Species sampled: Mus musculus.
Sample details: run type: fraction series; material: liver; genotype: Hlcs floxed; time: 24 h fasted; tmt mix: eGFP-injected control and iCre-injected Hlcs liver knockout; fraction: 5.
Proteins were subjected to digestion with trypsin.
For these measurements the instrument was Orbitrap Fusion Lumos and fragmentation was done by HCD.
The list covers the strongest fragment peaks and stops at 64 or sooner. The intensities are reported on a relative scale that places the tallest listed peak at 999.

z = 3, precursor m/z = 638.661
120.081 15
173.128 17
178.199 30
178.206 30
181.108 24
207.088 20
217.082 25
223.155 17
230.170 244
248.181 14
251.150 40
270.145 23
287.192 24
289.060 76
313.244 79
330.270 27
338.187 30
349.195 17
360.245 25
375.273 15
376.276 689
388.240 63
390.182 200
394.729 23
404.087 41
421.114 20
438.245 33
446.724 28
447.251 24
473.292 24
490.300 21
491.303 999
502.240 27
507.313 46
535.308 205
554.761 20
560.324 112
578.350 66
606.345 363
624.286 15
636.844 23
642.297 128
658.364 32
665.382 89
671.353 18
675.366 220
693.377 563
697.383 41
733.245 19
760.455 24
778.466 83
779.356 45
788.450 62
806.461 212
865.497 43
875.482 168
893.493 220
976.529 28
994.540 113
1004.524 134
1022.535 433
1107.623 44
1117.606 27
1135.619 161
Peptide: [+229.1629]-GTFASLSELHC[+47.9847]DK[+229.1629] [90%]
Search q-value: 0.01 | Measured neutral mass: 1912.961 Da | Order not shown by the fragments: none
What each peak is: 120.08 imm(F), 217.08 int(SE), 223.16 int(LH-28), 230.17 tag ion, 251.15 int(LH), 287.19 b1, 289.06 int(HC[+47.9847]), 360.25 a2, 376.28 y1, 388.24 b2, 390.18 y4(2+), 404.09 int(HC[+47.9847]D), 446.72 y5(2+), 473.29 y2-18, 491.30 y2, 502.24 y6-18(2+), 507.31 a3, 535.31 b3, 554.76 y7(2+), 578.35 a4, 606.35 b4, 624.29 y3-18, 636.84 b10(2+), 642.30 y3, 665.38 a5, 675.37 b5-18, 693.38 b5, 778.47 a6, 779.36 y4, 788.45 b6-18, 806.46 b6, 865.50 a7, 875.48 b7-18, 893.49 b7, 994.54 a8, 1004.52 b8-18, 1022.54 b8, 1107.62 a9, 1117.61 b9-18, 1135.62 b9